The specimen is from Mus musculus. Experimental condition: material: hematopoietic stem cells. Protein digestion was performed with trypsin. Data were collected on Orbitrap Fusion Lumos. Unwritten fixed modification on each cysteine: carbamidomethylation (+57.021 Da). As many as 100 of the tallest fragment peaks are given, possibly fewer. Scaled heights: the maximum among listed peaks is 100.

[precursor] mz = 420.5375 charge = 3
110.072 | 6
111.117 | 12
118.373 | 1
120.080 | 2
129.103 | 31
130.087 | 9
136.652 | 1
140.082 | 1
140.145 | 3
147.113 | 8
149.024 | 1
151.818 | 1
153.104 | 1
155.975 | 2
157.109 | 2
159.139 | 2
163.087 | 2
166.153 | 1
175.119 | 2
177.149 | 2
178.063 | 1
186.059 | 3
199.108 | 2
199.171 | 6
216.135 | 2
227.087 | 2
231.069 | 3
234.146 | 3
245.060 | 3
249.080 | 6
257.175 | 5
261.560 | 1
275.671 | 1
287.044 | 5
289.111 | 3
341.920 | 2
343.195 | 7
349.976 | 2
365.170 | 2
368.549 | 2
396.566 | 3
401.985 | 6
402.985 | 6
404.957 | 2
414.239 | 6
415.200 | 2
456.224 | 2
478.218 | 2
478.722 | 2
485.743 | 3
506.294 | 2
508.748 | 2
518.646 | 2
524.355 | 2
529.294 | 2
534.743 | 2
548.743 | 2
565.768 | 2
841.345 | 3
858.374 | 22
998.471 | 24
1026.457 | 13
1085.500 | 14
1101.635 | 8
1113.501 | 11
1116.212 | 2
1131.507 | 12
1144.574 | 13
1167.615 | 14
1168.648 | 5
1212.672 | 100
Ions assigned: 147.113 y1; 234.146 y2; 1144.574 y10; 365.170 b6²⁺; 858.374 b7; 478.218 b8²⁺; 1026.457 b9; 1113.501 b10; 129.103 y1-H2O; 130.087 y1-NH3; 216.135 y2-H2O; 841.345 b7-NH3; 548.743 b10-NH3²⁺; 998.471 a9; 1085.500 a10
Potential peptides: {"DGRDREEPASK": "secure"}
PTMs: none | Precursor mass error: +0.4 ppm | Share of listed intensity explained: 36% | Backbone bonds with an ion: 6 of 10 | Protein: Lupus La protein homolog (Ssb, P32067) | Protein positions: 394-404 | Species: Mus musculus | Order taken from the database: G2-E6